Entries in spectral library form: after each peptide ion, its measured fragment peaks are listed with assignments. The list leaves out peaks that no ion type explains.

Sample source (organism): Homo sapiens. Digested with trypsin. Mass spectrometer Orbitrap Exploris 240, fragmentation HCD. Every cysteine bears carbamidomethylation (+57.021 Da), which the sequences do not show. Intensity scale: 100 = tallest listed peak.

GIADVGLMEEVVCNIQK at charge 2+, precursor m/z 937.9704
171.113	100	b2
228.135	25	internal NI
242.149	55	b3
258.146	31	y2-NH3
275.177	29	y2
343.158	41	internal ADVG
357.177	85	b4
662.331	86	y5
761.404	51	y6
989.502	35	y8
1015.474	27	b10
1118.538	58	y9
1249.600	90	y10
1419.695	81	y12
1420.702	89	y12 isotope
Probability: 99%